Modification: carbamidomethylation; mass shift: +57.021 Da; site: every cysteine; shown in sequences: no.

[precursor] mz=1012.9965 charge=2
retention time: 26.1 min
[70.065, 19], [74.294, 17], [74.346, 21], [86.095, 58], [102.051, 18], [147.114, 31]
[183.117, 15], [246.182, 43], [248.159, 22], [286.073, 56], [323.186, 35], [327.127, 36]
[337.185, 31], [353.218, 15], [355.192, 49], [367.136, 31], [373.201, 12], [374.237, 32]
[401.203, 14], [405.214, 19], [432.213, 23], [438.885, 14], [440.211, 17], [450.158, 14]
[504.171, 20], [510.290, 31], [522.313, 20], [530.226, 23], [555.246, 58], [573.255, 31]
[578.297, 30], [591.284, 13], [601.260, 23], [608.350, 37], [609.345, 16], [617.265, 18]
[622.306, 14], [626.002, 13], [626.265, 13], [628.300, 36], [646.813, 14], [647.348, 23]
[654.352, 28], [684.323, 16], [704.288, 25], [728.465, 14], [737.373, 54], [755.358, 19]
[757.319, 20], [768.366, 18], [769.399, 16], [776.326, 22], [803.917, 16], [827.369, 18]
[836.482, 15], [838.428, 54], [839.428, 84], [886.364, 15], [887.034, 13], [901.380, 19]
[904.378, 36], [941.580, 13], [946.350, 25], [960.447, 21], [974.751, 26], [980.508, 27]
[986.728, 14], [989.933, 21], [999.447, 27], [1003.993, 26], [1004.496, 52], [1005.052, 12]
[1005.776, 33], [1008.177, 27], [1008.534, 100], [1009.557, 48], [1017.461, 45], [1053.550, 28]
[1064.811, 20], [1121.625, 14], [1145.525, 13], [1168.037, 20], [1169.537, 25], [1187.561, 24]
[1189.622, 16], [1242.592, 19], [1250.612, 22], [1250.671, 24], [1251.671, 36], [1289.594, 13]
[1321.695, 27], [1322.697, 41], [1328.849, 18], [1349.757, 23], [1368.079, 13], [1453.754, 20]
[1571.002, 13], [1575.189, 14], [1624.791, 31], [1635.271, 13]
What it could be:
  EGTIGDMAELGITESFQVK (99%)
Modifications: none
Molecular formula: C87H141N21O32S
Calculated mass: 2023.9772 Da
Precursor mass error: +0.6 ppm
Intensity explained: 39%
Bonds covered: 12 of 18
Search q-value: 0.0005
Neutral mass: 2023.978 Da
Order taken from the database: E1-I4, G5-D6, G11-I12, S15-F16
Matched peaks: 86.095 immonium L/I | 147.114 y_1 | 246.182 y_2 | 374.237 y_3 | 401.203 b_4 | 440.211 b_5-H2O | 555.246 b_6-H2O | 573.255 b_6 | 608.350 y_5 | 704.288 b_7 | 737.373 y_6 | 757.319 b_8-H2O | 838.428 y_7 | 886.364 b_9-H2O | 904.378 b_9 | 999.447 b_10-H2O | 1003.993 p-H2O²⁺ | 1004.496 p-NH3²⁺ | 1008.534 y_9 | 1017.461 b_10 | 1121.625 y_10 | 1169.537 b_12-H2O | 1187.561 b_12 | 1250.671 y_11 | 1251.671 y_11 isotope | 1321.695 y_12 | 1322.697 y_12 isotope | 1624.791 y_15

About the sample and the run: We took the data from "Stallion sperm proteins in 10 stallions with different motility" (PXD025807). Species: Equus caballus. Sperm proteins digested with trypsin; peptides separated on an AdvanceBio Peptide Mapping C18 column (65 min acetonitrile gradient) and analysed on an Agilent Q-TOF in positive ESI with auto MS/MS, label-free. Sample conditions: material: spermatozoa; method: reversed-phase UHPLC, positive ESI, Q-TOF, auto MS/MS, label-free. Protease: trypsin. Fragmentation = CID.